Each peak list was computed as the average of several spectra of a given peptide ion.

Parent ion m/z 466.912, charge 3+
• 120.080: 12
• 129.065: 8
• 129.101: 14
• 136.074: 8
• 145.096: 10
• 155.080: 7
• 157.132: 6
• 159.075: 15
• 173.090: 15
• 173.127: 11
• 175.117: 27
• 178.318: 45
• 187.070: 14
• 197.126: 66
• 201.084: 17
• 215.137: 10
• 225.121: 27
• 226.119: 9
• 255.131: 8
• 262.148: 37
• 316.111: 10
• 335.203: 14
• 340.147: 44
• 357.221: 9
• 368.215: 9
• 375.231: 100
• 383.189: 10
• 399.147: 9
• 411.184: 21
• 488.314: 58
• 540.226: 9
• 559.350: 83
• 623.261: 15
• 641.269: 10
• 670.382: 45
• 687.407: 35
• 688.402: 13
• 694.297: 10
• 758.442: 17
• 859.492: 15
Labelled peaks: [(175.12, "y_1 +R"), (262.15, "y_2 +S"), (375.23, "y_3 +I"), (488.31, "y_4 +I"), (559.35, "y_5 +A"), (687.41, "y_6 +Q"), (758.44, "y_7 +A"), (859.49, "y_8 +T"), (225.12, "b_2 +E[Glu->pyro-Glu]L"), (340.15, "b_3 +D"), (411.18, "b_4 +A"), (540.23, "b_5 +E"), (641.27, "b_6 +T"), (357.22, "y_3-H2O"), (670.38, "y_6-NH3"), (335.20, "y_6-H2O^2"), (623.26, "b_6-H2O"), (694.30, "b_7-H2O"), (197.13, "a_2"), (383.19, "a_4"), (145.10, "internal TA-CO"), (155.08, "internal TA-H2O"), (159.08, "internal DA-CO"), (173.09, "internal TA"), (187.07, "internal DA"), (201.08, "internal AE"), (316.11, "internal DAE"), (688.40, "y_6 isotope")]
Proposed peptide: E[Glu->pyro-Glu]LDAETAQAIISR (99%)
Mods: cyclisation to pyroglutamate on E1
Chemical formula: C59H99N17O22
Calculated monoisotopic mass: 1397.7151 Da
Share of listed intensity explained: 84%
Cleavages seen: 11 of 12
Protein match: Bifunctional purine biosynthesis protein PurH (purH, P15639)
Protein positions: 325-337
Species: Escherichia coli

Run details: The sample analysed here came from Escherichia coli. The fragmentation method was HCD.